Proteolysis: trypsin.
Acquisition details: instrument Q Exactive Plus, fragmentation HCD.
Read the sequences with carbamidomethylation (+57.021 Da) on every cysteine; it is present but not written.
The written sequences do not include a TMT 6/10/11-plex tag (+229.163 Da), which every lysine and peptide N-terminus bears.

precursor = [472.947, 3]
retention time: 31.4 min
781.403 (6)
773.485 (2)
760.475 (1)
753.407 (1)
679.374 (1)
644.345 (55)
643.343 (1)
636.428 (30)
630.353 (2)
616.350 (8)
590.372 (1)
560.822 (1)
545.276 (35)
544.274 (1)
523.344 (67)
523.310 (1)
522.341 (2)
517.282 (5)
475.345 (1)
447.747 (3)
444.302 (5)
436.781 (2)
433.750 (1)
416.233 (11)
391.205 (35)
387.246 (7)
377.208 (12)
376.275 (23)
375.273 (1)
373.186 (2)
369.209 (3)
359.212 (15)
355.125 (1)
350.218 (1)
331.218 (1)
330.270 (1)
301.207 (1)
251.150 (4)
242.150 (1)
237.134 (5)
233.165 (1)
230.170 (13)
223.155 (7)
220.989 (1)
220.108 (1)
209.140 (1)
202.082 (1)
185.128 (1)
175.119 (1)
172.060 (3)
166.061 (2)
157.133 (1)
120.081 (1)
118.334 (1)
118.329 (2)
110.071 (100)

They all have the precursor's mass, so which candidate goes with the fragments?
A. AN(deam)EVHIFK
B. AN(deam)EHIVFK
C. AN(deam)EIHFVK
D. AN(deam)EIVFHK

AN(deam)EVHIFK, choice A. Compare the matched b and y ions: 13 for A, 7 for B, 6 for C and 5 for D.

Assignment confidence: 0.99
Marked peaks:
110.07	imm(H)
523.34	y_2
644.35	b_4
391.21	b_5++
545.28	b_3
636.43	y_3
376.28	y_1
230.17	intact tag
416.23	b_2
616.35	a_4
387.25	y_4++
223.16	internal HI-CO
781.40	b_5
237.13	internal VH
517.28	a_3
251.15	internal HI
447.75	b_6++
773.49	y_4
436.78	y_5++
753.41	a_5
120.08	imm(F)
209.14	internal VH-CO
350.22	internal VHI
301.21	b_1